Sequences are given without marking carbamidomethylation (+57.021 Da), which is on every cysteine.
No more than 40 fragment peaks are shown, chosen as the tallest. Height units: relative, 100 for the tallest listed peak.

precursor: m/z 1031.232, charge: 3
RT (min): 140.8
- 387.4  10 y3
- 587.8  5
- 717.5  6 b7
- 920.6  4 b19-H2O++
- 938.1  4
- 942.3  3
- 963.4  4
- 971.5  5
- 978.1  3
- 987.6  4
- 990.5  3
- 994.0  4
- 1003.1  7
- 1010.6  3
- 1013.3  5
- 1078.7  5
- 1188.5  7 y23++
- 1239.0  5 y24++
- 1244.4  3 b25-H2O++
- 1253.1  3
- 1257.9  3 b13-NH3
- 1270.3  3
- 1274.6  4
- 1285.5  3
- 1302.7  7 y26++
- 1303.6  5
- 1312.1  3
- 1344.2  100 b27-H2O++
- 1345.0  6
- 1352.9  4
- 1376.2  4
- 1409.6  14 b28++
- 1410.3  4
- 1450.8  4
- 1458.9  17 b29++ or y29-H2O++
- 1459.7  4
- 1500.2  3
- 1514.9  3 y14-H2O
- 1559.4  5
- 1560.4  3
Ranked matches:
  [Carbamyl]-IAIFGATGQTGLTTLAQAVQAGYEVTVLVR (confidence 0.35)
  anything else (confidence 0.65)
Observed mass: 3090.674 Da

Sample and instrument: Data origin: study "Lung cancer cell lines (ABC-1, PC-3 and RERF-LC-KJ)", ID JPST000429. Species sampled: Homo sapiens. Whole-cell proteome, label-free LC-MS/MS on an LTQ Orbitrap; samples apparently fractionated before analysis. Recorded for this sample: strain: PC-3; material: cells; health: lung adenocarcinoma. The protein sample was treated with trypsin for digestion. Recorded with CID fragmentation (instrument: LTQ Orbitrap). Fragment m/z values are accurate only to about 0.5.